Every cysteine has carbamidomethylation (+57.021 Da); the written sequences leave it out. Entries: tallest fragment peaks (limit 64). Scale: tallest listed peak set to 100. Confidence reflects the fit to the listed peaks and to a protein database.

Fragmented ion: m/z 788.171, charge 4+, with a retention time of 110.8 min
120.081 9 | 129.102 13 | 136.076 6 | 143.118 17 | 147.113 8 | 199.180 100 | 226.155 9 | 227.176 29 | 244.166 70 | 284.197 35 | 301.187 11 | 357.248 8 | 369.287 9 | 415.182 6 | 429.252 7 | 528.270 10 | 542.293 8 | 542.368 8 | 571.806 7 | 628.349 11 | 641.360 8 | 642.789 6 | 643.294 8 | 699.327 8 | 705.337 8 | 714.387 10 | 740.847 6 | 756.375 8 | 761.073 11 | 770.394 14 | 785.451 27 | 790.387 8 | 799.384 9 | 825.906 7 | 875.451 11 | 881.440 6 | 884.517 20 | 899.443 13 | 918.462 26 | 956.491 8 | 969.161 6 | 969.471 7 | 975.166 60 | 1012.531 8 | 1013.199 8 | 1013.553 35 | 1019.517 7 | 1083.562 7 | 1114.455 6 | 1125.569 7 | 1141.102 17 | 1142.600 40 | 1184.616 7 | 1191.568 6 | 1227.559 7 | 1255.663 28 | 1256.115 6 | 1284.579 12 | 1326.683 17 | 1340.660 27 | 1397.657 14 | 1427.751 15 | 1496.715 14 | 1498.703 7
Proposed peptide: LLGIEDLDGPTRDDLVTALEEVNEGKIPK, very high
Mods: none; Formula: C137H229N35O49; Theoretical neutral mass: 3148.6503 Da; Intensity explained: 59%; Protein's organism: Pisum sativum; Neutral mass: 3148.655 Da; Residues the ladder does not order: D6-D8, G9-V16, T17-A18, N23-E24, G25-K26
Fragment ions:
120.081 9 = unassigned | 129.102 13 = y1-18 | 136.076 6 = unassigned | 143.118 17 = unassigned | 147.113 8 = y1 | 199.180 100 = a2 | 226.155 9 = y2-18 | 227.176 29 = b2 | 244.166 70 = y2 | 284.197 35 = b3 | 301.187 11 = unassigned | 357.248 8 = y3 | 369.287 9 = unassigned | 415.182 6 = internal-GIED | 429.252 7 = unassigned | 528.270 10 = unassigned | 542.293 8 = unassigned | 542.368 8 = y5 | 571.806 7 = y10^2 | 628.349 11 = y11^2 | 641.360 8 = unassigned | 642.789 6 = unassigned | 643.294 8 = unassigned | 699.327 8 = unassigned | 705.337 8 = unassigned | 714.387 10 = y13^2 | 740.847 6 = unassigned | 756.375 8 = unassigned | 761.073 11 = y21^3 | 770.394 14 = unassigned | 785.451 27 = y7 | 790.387 8 = unassigned | 799.384 9 = unassigned | 825.906 7 = unassigned | 875.451 11 = y24^3 | 881.440 6 = unassigned | 884.517 20 = y8 | 899.443 13 = unassigned | 918.462 26 = y25^3 | 956.491 8 = unassigned | 969.161 6 = unassigned | 969.471 7 = unassigned | 975.166 60 = y27^3 | 1012.531 8 = unassigned | 1013.199 8 = unassigned | 1013.553 35 = y9 | 1019.517 7 = unassigned | 1083.562 7 = unassigned | 1114.455 6 = unassigned | 1125.569 7 = y10-17 | 1141.102 17 = y21^2 | 1142.600 40 = y10 | 1184.616 7 = unassigned | 1191.568 6 = unassigned | 1227.559 7 = unassigned | 1255.663 28 = unassigned | 1256.115 6 = unassigned | 1284.579 12 = unassigned | 1326.683 17 = unassigned | 1340.660 27 = unassigned | 1397.657 14 = unassigned | 1427.751 15 = unassigned | 1496.715 14 = unassigned | 1498.703 7 = unassigned

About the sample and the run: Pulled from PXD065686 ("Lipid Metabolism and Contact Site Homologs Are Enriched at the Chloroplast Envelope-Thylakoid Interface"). The sample under study is from Lathyrus oleraceus. Experimental condition: material: chloroplast membrane fraction; extract: sucrose gradient membrane fraction, in-gel tryptic digest. Digest: trypsin. Spectrometer: Orbitrap Eclipse.